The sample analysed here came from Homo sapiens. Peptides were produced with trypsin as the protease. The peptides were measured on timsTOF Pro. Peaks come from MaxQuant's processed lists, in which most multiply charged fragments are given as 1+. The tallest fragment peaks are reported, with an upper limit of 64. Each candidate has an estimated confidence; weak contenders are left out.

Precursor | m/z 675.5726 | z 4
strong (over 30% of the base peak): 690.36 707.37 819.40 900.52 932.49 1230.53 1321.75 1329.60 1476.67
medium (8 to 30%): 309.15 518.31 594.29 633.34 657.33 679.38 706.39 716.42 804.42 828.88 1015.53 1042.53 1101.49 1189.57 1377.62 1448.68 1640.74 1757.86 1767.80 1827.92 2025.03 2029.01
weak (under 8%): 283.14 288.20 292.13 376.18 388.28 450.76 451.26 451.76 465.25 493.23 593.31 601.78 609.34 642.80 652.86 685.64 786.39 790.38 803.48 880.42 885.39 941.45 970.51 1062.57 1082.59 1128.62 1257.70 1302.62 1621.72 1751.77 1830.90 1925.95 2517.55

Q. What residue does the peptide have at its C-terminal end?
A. Arginine, written R.

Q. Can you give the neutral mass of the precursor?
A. 2698.261 Da, which is the difference m/z − 1.00728 multiplied by 4.

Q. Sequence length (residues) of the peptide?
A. A total of 22 residues.

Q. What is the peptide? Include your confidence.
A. KDYHIEEGEEVFYQLEGDMVLR - secure

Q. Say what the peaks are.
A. 518.31: y4, 633.34: y5, 690.36: y6, 819.40: y7, 932.49: y8, 657.33: b5, 786.39: b6, 1101.49: b9, 1230.53: b10, 1329.60: b11, 1476.67: b12, 1767.80: b14, 1042.53: y9-H2O, 1621.72: b13-H2O, 292.13: internal YQ

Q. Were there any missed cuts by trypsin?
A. The missed-cleavage count is 1, with no cut after K1.

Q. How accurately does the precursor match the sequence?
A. The theoretical value, m/z 675.5719, yields a relative error of +1.0 ppm.

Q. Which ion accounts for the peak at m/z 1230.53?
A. The ion at m/z 1230.53 is b10, corresponding to the first 10 residues (KDYHIEEGEE), charge 1+.

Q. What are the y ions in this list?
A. y4, y5, y6, y7 and y8.